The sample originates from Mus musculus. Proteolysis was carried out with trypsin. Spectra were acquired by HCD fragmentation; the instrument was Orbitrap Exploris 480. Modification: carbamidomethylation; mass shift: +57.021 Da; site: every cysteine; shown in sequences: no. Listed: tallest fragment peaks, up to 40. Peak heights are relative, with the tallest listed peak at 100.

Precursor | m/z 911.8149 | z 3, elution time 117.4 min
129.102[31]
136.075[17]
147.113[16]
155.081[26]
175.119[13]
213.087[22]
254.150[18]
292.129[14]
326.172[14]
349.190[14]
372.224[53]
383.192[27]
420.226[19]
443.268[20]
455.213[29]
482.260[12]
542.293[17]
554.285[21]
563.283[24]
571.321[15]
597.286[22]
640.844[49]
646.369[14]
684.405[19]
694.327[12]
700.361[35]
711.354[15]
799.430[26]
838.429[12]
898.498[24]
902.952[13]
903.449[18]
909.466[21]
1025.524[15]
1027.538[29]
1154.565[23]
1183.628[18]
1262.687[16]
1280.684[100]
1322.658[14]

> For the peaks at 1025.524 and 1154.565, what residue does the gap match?
A residue mass of 129.043, that of glutamate (E), matches the observed gap of 129.041.

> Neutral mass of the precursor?
2732.423 Da, calculated as (m/z − 1.00728) × 3.

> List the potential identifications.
{"GAKGEVSAPDLEVSLPGVEVDIQAPGAK": "very high, 99%"}

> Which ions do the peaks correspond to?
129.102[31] [y1-H2O]
136.075[17] [?]
147.113[16] [y1]
155.081[26] [int. PG]
175.119[13] [?]
213.087[22] [int. PD]
254.150[18] [int. PGV]
292.129[14] [?]
326.172[14] [int. PDL]
349.190[14] [?]
372.224[53] [y4]
383.192[27] [int. PGVE]
420.226[19] [?]
443.268[20] [?]
455.213[29] [int. PDLE]
482.260[12] [int. PGVEV]
542.293[17] [b6]
554.285[21] [int. PDLEV]
563.283[24] [?]
571.321[15] [y6]
597.286[22] [int. PGVEVD]
640.844[49] [y13++]
646.369[14] [?]
684.405[19] [y7]
694.327[12] [?]
700.361[35] [b8]
711.354[15] [?]
799.430[26] [y8]
838.429[12] [?]
898.498[24] [y9]
902.952[13] [?]
903.449[18] [?]
909.466[21] [b19-H2O++]
1025.524[15] [b11]
1027.538[29] [y10]
1154.565[23] [b12]
1183.628[18] [y12]
1262.687[16] [?]
1280.684[100] [y13]
1322.658[14] [b14-H2O]

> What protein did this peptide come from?
AHNAK nucleoprotein 2 (Ahnak2, A0A7N9VR94), residues 621 to 648.

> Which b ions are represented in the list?
b6, b8, b11 and b12.

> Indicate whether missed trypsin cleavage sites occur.
Total missed: 1 (after K3).